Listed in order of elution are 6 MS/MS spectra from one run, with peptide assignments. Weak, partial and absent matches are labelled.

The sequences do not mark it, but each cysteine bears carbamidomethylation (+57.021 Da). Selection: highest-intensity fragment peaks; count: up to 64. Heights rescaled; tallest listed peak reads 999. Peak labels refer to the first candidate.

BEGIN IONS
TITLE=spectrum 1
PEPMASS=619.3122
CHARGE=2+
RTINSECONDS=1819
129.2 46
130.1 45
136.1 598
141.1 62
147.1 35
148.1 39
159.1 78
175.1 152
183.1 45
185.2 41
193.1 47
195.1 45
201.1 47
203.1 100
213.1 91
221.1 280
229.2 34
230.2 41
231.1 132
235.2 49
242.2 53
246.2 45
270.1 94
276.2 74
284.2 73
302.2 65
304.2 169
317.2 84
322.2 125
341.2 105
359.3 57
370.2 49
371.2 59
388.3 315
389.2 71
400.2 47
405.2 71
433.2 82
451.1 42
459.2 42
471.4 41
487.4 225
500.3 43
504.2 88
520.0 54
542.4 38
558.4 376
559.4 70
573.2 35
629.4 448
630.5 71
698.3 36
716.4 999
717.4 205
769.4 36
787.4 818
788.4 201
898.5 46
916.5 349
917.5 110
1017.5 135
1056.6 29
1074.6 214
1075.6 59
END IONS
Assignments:
ion	m/z
y1	175.1
a2	193.1
b2-H2O	203.1
b2	221.1
y2-NH3	229.2
y2	246.2
b3-H2O	304.2
y3	317.2
b3	322.2
y4-H2O	370.2
y4-NH3	371.2
y4	388.3
y4 isotope	389.2
b4-H2O	433.2
b4	451.1
y5	487.4
b5-H2O	504.2
y6	558.4
y6 isotope	559.4
y7	629.4
y7 isotope	630.5
y8-H2O	698.3
y8	716.4
y8 isotope	717.4
y9-H2O	769.4
y9	787.4
y9 isotope	788.4
y10-H2O	898.5
y10	916.5
y10 isotope	917.5
y11	1017.5
y12-H2O	1056.6
y12	1074.6
y12 isotope	1075.6
First choice: YGTEASAAVAAAR - 99%
Elemental formula: C52H84N16O19 | Backbone bonds with an ion: 12 of 12 | Protein match: Methylmalonyl-CoA mutase small subunit (mutA, A0QX35) | Taxon: Mycolicibacterium smegmatis

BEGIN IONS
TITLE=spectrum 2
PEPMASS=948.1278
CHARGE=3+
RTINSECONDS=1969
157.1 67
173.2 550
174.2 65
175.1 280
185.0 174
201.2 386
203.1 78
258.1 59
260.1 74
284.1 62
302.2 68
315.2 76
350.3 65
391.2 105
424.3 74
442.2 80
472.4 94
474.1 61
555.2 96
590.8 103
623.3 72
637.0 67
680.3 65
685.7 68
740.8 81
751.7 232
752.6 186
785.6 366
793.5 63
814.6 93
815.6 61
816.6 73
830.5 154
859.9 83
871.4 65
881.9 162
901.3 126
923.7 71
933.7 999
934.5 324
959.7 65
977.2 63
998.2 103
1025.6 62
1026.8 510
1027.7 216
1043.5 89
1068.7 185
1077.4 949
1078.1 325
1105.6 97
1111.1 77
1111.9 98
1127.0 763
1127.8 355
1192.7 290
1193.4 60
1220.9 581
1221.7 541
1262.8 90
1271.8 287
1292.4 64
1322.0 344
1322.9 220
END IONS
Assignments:
ion	m/z
y1-H2O	157.1
a2	173.2
y1	175.1
b2	201.2
b3-H2O	284.1
b3	302.2
y3-NH3	424.3
b5-H2O	442.2
y19^3+ or y12^2+	751.7
y13^2+	816.6
b9-H2O	830.5
y15^2+	933.7
y16^2+	998.2
y17^2+	1026.8
y18^2+	1077.4
y19^2+	1127.0
y21^2+	1220.9
y23^2+	1322.0
First choice: TVTTGMVTGEPHEPVRHTWGEVHER - 90%
Elemental formula: C122H188N38O39S | Backbone bonds with an ion: 10 of 24 | Protein match: Putative ligase MSMEG_5435/MSMEI_5285 (MSMEG_5435, A0R3D6) | Taxon: Mycolicibacterium smegmatis

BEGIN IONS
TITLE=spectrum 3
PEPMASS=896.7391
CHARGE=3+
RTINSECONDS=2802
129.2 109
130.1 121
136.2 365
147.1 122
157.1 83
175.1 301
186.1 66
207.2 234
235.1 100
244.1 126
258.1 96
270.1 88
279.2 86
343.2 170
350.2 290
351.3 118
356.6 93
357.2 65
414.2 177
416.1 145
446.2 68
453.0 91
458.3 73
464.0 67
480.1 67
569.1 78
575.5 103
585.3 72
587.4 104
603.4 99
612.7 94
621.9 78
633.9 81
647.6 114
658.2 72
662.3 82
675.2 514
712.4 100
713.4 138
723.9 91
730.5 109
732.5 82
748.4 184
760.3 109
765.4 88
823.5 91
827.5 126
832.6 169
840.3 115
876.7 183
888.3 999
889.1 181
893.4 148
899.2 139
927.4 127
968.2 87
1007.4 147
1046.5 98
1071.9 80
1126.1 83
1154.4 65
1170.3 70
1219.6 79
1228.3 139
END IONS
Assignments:
ion	m/z
y1-H2O	129.2
y1-NH3	130.1
imm Y	136.2
y1	147.1
a2	207.2
b2	235.1
y2-H2O	258.1
b3	350.2
y7^2+	414.2
y8^2+	464.0
y5	575.5
y6	712.4
y14^2+	748.4
b15-H2O^2+	823.5
y7	827.5
b15^2+	832.6
b9	1046.5
y10	1154.4
y21^2+	1170.3
First choice: AYDAQTMHQM(ox)GAVNEVVDHADLEK - 70%; or AYDAQTM(ox)HQMGAVNEVVDHADLEK - 15%
Too few site-determining ions to place the modification firmly.
Protein match: 1,4-dihydroxy-2-naphthoyl-CoA synthase (menB, A0QRD3) | Taxon: Mycolicibacterium smegmatis

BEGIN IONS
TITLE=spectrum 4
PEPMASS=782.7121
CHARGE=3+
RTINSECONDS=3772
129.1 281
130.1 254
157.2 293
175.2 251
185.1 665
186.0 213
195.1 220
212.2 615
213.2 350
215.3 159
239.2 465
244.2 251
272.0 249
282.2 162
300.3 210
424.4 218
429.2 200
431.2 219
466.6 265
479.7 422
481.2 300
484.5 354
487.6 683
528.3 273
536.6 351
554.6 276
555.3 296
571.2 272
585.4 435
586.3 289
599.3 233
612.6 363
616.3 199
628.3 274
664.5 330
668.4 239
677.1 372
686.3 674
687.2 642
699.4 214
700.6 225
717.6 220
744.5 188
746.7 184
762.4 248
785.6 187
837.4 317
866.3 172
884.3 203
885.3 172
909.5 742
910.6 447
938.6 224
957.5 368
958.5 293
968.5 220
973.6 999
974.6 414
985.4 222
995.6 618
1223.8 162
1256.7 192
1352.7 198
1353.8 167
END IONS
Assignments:
ion	m/z
y1-H2O	129.1
b2	239.2
b4	424.4
y9^2+	487.6
b5	571.2
y12^2+	616.3
b6-H2O	668.4
b6	686.3
y7-H2O	744.5
y7	762.4
b8-H2O	866.3
b8	884.3
b9-NH3	968.5
y9	973.6
y9 isotope	974.6
b9	985.4
b12-H2O	1256.7
First choice: THGQFDPTTMGTVPNVGLM(ox)AQK - 90%
Elemental formula: C100H160N28O33S2 | Backbone bonds with an ion: 9 of 21 | Protein match: Isocitrate dehydrogenase [NADP] (MSMEG_1654, A0QSZ3) | Taxon: Mycolicibacterium smegmatis

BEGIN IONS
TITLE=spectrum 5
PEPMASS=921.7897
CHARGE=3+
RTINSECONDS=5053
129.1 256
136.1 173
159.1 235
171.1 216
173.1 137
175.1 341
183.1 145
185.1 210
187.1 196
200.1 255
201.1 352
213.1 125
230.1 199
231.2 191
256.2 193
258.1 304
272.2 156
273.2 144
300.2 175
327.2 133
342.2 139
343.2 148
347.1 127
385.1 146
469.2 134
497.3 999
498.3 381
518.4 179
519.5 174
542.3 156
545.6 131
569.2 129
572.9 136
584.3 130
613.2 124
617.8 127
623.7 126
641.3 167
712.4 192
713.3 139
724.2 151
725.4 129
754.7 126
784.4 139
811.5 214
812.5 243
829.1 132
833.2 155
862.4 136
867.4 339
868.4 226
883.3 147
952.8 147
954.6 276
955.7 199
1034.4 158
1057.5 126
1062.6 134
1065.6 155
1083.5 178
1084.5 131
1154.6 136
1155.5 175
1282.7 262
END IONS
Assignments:
ion	m/z
a2	129.1
y1	175.1
y2	272.2
y4	497.3
y4 isotope	498.3
b7	542.3
b8	641.3
b9	712.4
b10	811.5
y8	867.4
y8 isotope	868.4
y9	954.6
y9 isotope	955.7
y10-H2O	1065.6
y10	1083.5
y10 isotope	1084.5
y11	1154.6
y13	1282.7
First choice: VGGADAAVAVVGAAEGSVGAAESPASDPQPR - 90%
Elemental formula: C115H187N35O44 | Backbone bonds with an ion: 12 of 30

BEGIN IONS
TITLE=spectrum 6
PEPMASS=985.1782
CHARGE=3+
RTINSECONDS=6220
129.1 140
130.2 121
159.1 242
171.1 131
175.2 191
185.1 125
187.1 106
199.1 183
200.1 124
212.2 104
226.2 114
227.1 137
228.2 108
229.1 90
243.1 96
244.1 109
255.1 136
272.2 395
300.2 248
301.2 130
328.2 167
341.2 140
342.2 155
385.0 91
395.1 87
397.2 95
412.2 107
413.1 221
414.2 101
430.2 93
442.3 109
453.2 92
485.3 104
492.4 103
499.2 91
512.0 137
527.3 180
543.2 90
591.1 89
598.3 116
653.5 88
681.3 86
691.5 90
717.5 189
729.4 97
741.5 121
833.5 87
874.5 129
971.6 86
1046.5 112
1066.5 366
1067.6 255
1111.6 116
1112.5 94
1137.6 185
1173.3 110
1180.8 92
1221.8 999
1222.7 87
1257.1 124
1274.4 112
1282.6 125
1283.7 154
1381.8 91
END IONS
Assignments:
ion	m/z
a2	171.1
y1	175.2
b2	199.1
a3	300.2
b3	328.2
y15^2+ or b9-NH3	874.5
y20^2+	1137.6
y21^2+	1173.3
y22^2+	1221.8
y23^2+	1257.1
First choice: VVELAPAPNLSDELRQQICADAVAFAR - 90%
Elemental formula: C128H209N37O41S | Backbone bonds with an ion: 7 of 26 | Protein match: Pyruvate carboxylase (pca, I7G857) | Taxon: Mycolicibacterium smegmatis

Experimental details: Source organism: Mycolicibacterium smegmatis. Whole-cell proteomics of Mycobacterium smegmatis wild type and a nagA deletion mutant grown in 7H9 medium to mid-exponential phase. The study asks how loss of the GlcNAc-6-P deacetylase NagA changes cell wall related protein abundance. Conditions of this sample: material: whole cells; medium: Middlebrook 7H9; time: mid-exponential phase (OD600 0.8); genotype: wild type. Digested with trypsin. Measurements were performed with Orbitrap Fusion as the instrument. Low-resolution MS/MS; allow 0.5 m/z on fragment masses.